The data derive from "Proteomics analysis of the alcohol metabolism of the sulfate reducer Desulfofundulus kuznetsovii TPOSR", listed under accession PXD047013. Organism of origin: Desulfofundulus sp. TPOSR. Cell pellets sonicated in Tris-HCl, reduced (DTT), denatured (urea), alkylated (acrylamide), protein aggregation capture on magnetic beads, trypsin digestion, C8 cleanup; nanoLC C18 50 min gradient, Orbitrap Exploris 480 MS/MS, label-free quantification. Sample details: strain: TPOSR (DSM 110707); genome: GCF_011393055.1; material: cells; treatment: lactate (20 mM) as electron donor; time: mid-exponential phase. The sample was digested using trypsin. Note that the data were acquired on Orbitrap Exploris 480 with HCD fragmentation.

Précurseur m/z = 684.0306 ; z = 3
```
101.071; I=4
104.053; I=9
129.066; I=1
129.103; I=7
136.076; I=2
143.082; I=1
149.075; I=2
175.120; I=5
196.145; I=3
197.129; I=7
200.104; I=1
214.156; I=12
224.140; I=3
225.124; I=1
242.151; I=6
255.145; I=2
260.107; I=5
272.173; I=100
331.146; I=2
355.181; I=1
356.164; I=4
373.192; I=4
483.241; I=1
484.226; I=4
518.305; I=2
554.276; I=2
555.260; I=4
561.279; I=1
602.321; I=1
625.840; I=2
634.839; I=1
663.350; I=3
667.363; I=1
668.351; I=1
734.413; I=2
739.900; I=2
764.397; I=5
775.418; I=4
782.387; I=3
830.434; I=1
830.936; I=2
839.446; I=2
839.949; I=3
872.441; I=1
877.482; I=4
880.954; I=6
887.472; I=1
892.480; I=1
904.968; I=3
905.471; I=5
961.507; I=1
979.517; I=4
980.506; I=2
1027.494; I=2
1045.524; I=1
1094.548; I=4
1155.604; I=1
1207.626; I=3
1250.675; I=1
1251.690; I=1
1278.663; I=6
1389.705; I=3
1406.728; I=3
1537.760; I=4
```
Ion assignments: 175.120 = y1 +R, 272.173 = y2 +P, 663.350 = y5 +YID, 764.397 = y6 +T, 877.482 = y7 +L, 1250.675 = y11, 625.840 = y11^2, 739.900 = y13^2 +LD, 775.418 = y14^2 +A, 839.446 = y15^2 +Q, 904.968 = y16^2 +M, 961.507 = y17^2 +L, 242.151 = b2 +QL, 373.192 = b3 +M, 255.145 = y2-NH3, 830.936 = y15-NH3^2, 224.140 = b2-H2O, 225.124 = b2-NH3, 355.181 = b3-H2O, 356.164 = b3-NH3, 483.241 = b4-H2O, 484.226 = b4-NH3, 554.276 = b5-H2O, 555.260 = b5-NH3, 667.363 = b6-H2O, 668.351 = b6-NH3, 782.387 = b7-H2O, 1027.494 = b10-H2O, 634.839 = b12-H2O^2, 880.954 = b16-H2O^2, 101.071 = a1, 214.156 = a2, 200.104 = internal-QA, 260.107 = internal-MQ, 331.146 = internal-MQA, 104.053 = imm. M, 136.076 = imm. Y, 839.949 = y15^2 iso1, 905.471 = y16^2 iso1
Call: QLMQALDSGTKLTYIDPR (very high)
Monoisotopic mass: 2049.0565 Da | Precursor error: +6.6 ppm | Share of listed intensity explained: 78% | Cleavages seen: 11 of 17 | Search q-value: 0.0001 | From protein: Thiosulfate reductase / polysulfide reductase chain A (SAMN02745219_00144, A0A1M6AHT1) | Observed mass: 2049.070 Da